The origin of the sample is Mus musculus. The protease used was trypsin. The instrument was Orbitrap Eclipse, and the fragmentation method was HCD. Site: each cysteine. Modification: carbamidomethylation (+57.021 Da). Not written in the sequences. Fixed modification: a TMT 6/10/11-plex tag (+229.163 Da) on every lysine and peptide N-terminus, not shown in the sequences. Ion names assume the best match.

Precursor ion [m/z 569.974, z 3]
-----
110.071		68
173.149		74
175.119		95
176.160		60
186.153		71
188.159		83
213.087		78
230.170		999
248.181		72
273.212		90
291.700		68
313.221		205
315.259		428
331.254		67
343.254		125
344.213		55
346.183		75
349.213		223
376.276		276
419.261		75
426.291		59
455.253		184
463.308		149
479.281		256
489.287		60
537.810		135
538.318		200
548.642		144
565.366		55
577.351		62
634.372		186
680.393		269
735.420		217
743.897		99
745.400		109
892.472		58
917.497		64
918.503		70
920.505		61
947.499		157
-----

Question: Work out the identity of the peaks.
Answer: y1 (376.276) | y2 (463.308) | y3 (577.351) | y4 (634.372) | y5 (735.420) | y7 (947.499) | b1 (343.254) | b2-CH4SO (426.291) | a1 (315.259) | precursor-CH4SO(3+) (548.642) | whole tag (230.170)

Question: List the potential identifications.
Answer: IM(+15.99)RDPDTGNSK
Match probability: 99%

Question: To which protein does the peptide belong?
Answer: Splicing factor 3B subunit 4 (Sf3b4, Q8QZY9), residues 132 to 142.